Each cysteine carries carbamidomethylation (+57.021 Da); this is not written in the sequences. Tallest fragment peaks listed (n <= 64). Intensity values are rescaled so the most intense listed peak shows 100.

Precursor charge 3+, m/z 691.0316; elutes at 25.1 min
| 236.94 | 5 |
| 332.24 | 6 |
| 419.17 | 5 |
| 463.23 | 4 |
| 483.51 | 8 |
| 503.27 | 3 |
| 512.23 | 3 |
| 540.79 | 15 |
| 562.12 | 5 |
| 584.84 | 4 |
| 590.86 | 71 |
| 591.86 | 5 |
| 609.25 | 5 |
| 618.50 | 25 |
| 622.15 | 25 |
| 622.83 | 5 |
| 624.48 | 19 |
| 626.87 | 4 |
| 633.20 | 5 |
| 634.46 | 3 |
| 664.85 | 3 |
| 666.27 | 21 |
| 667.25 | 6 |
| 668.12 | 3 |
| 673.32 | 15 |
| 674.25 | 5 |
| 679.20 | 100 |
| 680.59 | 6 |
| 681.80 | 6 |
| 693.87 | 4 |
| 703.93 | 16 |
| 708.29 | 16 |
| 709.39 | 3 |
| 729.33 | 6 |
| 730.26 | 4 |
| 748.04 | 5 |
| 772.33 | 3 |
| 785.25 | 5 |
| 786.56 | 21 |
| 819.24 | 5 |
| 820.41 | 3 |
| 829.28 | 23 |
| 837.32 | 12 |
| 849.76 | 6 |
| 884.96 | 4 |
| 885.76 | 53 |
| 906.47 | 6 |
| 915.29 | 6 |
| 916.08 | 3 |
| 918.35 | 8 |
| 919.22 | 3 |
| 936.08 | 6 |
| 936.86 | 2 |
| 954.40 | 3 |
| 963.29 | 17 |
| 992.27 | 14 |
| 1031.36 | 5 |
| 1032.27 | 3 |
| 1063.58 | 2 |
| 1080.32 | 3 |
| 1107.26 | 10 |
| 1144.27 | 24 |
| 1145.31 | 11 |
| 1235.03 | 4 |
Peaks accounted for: 590.86 y16 3+, 885.76 y16 2+, 618.50 y17-H2O 3+ or y6-NH3, 786.56 y14 2+, 624.48 y17 3+, 837.32 y15 2+, 936.08 y17 2+, 729.33 y13 2+, 884.96 b17 2+, 693.87 y12 2+, 772.33 y7, 1063.58 y9
Putative peptide: EATPTNAPILYQHGAFGKR
Reliability: very high
Could also be: none found
Modified residues: none
Formula: C93H143N27O27
Theoretical neutral mass: 2070.0647 Da
Mass error: +4.0 ppm
Share of listed intensity explained: 32%
Bonds covered: 9 of 18
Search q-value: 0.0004
Species: Trichococcus patagoniensis
Measured neutral mass: 2070.073 Da
Residues whose order the peaks leave open: E1-A2, P8-L10, Y11-Q12, H13-G17, K18-R19

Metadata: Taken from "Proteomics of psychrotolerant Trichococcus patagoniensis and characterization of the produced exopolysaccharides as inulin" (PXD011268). The origin of the sample is Trichococcus patagoniensis. Recorded for this sample: strain: DSM 18806T; material: cells; treatment: growth at 0 °C; extract: French press lysate, in-gel tryptic digest; fraction: gel slice b. The peptides come from proteins digested with trypsin. Instrument: LTQ Orbitrap (fragmentation by CID). Expect fragment mass errors of up to 0.5 m/z.